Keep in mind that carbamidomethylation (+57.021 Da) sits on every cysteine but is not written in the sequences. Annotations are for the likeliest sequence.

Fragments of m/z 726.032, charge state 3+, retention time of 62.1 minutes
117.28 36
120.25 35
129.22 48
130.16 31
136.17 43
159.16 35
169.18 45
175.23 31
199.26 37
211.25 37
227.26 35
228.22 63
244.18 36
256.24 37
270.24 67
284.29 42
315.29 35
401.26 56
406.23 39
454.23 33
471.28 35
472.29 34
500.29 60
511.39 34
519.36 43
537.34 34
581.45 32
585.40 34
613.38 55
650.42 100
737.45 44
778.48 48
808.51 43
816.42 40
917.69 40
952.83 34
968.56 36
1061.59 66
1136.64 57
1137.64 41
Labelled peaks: y4 at 537.34, y5 +L at 650.42, y6 +S at 737.45, y7 +A at 808.51, y8 +C at 968.56, y10 +PA at 1136.64, b2 +VQ at 228.22, y1-18 at 129.22, immonium F at 120.25
Peptide call: VQPGDMVLLSPACASLDQFK
Confidence in the match: very likely, 90%
Explained intensity: 27%
Bonds covered: 7 of 19
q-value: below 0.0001
Protein match: UDP-N-acetylmuramoylalanine--D-glutamate ligase (murD, Q8X9Y9)
Protein positions: 402-421
Protein's organism: Escherichia coli
Precursor neutral mass: 2175.074 Da
Stretches of unproven order: V1-Q2, P3-S10, P11-A12, D17-K20

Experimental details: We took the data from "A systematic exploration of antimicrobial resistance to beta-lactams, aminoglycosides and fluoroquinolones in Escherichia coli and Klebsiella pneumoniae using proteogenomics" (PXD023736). Origin (species): Escherichia coli. Experimental condition: material: cell pellet; medium: Mueller-Hinton II broth; time: overnight culture. The enzyme used for digestion was trypsin. The fragmentation method was HCD, and the measurements were made on Orbitrap Fusion Lumos. Low-resolution MS/MS; allow 0.5 m/z on fragment masses.